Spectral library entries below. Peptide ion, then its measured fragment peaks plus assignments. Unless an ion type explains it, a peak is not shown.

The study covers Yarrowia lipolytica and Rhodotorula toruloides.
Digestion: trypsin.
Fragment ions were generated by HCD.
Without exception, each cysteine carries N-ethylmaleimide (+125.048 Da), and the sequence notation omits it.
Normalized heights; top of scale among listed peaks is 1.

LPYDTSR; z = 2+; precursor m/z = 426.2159
	136.074 | 0.035 = imm(Y)
	175.118 | 0.026 = y1
	183.148 | 0.083 = a2
	211.143 | 0.048 = b2
	233.127 | 0.135 = int. PY-CO
	261.122 | 0.047 = int. PY
	262.150 | 0.012 = y2
	360.667 | 0.017 = y6-H2O++
	363.197 | 0.140 = y3
	369.673 | 1.000 = y6++
	376.149 | 0.026 = int. PYD
	478.224 | 0.293 = y4
	641.287 | 0.584 = y5
	738.339 | 0.351 = y6
ID confidence: almost certain

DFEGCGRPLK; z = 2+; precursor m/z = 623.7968
	120.080 | 0.109 = imm(F)
	129.101 | 0.080 = y1-H2O
	130.085 | 0.066 = y1-NH3
	147.112 | 0.147 = y1
	235.106 | 1.000 = a2
	263.101 | 0.353 = b2
	357.250 | 0.119 = y3
	392.144 | 0.080 = b3
	428.229 | 0.085 = y7++
	483.742 | 0.238 = y8-H2O++
	492.749 | 0.463 = y8++
	566.282 | 0.400 = y9++
	570.373 | 0.105 = y5
	614.791 | 0.210 = precursor-H2O++
	798.428 | 0.150 = y6
	855.449 | 0.907 = y7
	890.343 | 0.076 = b7
	966.479 | 0.106 = y8-H2O
	984.492 | 0.727 = y8
	1100.472 | 0.126 = b9
ID confidence: almost certain

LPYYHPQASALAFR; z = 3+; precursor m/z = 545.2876
	110.070 | 0.084 = imm(H)
	120.080 | 0.077 = imm(F)
	136.075 | 0.111 = imm(Y)
	175.118 | 0.046 = y1
	183.148 | 0.068 = a2
	185.128 | 0.012 = int. AL
	198.122 | 0.019 = int. PQ-CO
	211.143 | 0.026 = b2
	226.117 | 0.043 = int. PQ
	233.128 | 0.056 = int. PY-CO
	261.122 | 0.058 = int. PY
	393.224 | 0.037 = y3
	424.185 | 0.047 = int. PYY
	464.193 | 0.070 = int. YYH
	472.254 | 0.052 = y9-NH3++
	480.766 | 0.365 = y9++
	485.746 | 0.018 = b8++
	506.308 | 0.059 = y4
	507.592 | 1.000 = y13+++
	540.291 | 0.057 = y10-H2O++
	549.294 | 0.087 = y10++
	561.245 | 0.137 = int. PYYH
	577.345 | 0.044 = y5
	630.826 | 0.122 = y11++
	664.377 | 0.104 = y6
	674.329 | 0.052 = b5
	712.359 | 0.415 = y12++
	735.414 | 0.174 = y7
	760.884 | 0.997 = y13++
	863.472 | 0.037 = y8
	942.506 | 0.016 = y9-H2O
	960.523 | 0.414 = y9
	1097.583 | 0.035 = y10
ID confidence: almost certain

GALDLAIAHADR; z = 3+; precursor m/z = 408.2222
	110.070 | 0.087 = imm(H)
	129.064 | 0.139 = b2
	157.132 | 0.235 = int. AL-CO
	158.091 | 0.033 = y1-NH3
	175.117 | 0.319 = y1
	185.127 | 0.136 = int. AL
	201.122 | 0.436 = int. LD-CO
	209.102 | 0.049 = int. AH
	229.117 | 0.431 = int. LD
	242.149 | 0.038 = b3
	249.623 | 0.223 = y4++
	285.142 | 0.220 = y5++
	290.143 | 0.054 = y2
	298.211 | 0.029 = int. LAI
	300.154 | 0.335 = int. ALD
	341.684 | 0.243 = y6++
	342.201 | 0.119 = int. LDL
	357.176 | 0.043 = b4
	361.181 | 0.210 = y3
	377.203 | 0.370 = y7++
	402.220 | 0.032 = precursor-H2O+++
	413.240 | 0.111 = int. ALDL
	433.745 | 0.360 = y8++
	482.253 | 0.051 = y9-H2O++
	491.259 | 0.410 = y9++
	498.241 | 0.450 = y4
	547.802 | 0.161 = y10++
	569.279 | 1.000 = y5
	682.364 | 0.591 = y6
	753.401 | 0.480 = y7
	866.482 | 0.095 = y8
	981.508 | 0.083 = y9
ID confidence: almost certain

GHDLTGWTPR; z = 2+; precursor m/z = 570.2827
	110.070 | 0.119 = imm(H)
	167.092 | 0.201 = a2
	175.119 | 0.057 = y1
	195.087 | 0.665 = b2
	253.093 | 0.043 = int. HD
	255.146 | 0.057 = y2-NH3
	272.171 | 0.106 = y2
	292.104 | 0.097 = b3-H2O
	310.114 | 0.395 = b3
	373.219 | 0.097 = y3
	395.205 | 0.033 = a4
	423.198 | 0.103 = b4
	506.240 | 0.039 = b5-H2O
	524.245 | 0.070 = b5
	532.766 | 0.036 = y9-H2O++
	541.772 | 0.188 = y9++
	561.276 | 0.098 = precursor-H2O++
	616.320 | 0.327 = y5
	717.369 | 0.489 = y6
	767.343 | 0.043 = b7
	830.452 | 0.445 = y7
	868.390 | 0.034 = b8
	927.470 | 0.075 = y8-H2O
	945.478 | 1.000 = y8
ID confidence: almost certain